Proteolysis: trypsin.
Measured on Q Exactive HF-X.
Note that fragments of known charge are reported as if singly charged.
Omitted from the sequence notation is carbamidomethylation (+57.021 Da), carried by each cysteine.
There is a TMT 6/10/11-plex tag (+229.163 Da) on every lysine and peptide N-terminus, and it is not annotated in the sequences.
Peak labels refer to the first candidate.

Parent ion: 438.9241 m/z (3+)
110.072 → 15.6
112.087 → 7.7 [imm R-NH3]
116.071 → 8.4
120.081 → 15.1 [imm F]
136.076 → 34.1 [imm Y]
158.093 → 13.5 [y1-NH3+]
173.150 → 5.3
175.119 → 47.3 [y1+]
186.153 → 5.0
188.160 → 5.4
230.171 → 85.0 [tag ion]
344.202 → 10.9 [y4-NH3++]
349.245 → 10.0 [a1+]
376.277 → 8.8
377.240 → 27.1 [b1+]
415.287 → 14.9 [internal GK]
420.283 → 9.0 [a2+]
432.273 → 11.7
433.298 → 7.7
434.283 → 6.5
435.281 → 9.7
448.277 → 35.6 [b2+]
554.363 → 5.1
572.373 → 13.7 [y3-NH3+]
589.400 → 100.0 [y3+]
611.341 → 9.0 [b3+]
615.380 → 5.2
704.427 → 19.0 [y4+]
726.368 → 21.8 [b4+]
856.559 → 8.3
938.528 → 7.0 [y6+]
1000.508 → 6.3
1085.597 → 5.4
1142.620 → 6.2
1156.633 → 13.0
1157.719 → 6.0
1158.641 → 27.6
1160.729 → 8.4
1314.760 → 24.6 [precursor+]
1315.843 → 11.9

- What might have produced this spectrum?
  FAYN(deam)GKR 0.99

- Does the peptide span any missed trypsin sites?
  1 found, after K6.

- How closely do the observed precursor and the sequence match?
  Taking 438.9239 as the calculated m/z, the error equals +0.5 ppm.

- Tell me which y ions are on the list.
  y1, y3, y4 and y6.

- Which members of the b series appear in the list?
  b1, b2, b3 and b4.